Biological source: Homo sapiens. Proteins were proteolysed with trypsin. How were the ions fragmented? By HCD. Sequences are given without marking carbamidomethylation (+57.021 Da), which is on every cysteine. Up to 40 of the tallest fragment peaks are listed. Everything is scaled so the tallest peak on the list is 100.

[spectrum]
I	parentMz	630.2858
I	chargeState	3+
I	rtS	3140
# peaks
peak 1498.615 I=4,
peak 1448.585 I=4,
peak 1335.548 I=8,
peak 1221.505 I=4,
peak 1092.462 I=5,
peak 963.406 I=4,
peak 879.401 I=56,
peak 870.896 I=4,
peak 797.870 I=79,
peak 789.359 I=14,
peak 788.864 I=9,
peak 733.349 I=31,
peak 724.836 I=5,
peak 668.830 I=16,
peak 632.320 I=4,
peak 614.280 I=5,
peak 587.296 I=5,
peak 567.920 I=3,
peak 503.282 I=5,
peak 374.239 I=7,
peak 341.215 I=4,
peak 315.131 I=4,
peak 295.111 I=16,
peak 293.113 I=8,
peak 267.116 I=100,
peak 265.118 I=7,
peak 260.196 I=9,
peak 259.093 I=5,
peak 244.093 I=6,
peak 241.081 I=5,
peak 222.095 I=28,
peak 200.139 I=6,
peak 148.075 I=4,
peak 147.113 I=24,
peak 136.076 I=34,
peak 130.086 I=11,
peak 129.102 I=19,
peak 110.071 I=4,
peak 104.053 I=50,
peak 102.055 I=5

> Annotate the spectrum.
102.055 is immonium E | 104.053 is immonium M | 129.102 is y1-H2O | 130.086 is y1-NH3 | 136.076 is immonium Y | 147.113 is y1 | 241.081 is internal EE-H2O | 244.093 is internal EN | 259.093 is internal EE | 260.196 is y2 | 265.118 is internal YE-CO | 267.116 is a2 | 293.113 is internal YE | 295.111 is b2 | 374.239 is y3 | 503.282 is y4 | 587.296 is y9 2+ | 632.320 is y5 | 668.830 is y10 2+ | 724.836 is y11-NH3 2+ | 733.349 is y11 2+ | 788.864 is y12-H2O 2+ | 789.359 is y12-NH3 2+ | 797.870 is y12 2+ | 870.896 is y13-NH3 2+ | 879.401 is y13 2+

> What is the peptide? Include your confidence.
MYEEYQRQEEENIK [confident]

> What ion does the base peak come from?
Identity of m/z 267.116: a2 - the first 2 residues (MY), charge 1+, minus CO.

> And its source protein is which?
Neurobeachin (NBEA, Q8NFP9), residues 961 to 974.

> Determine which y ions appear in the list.
y1, y2, y3, y4, y5, y9, y10, y11, y12 and y13.

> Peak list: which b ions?
b2.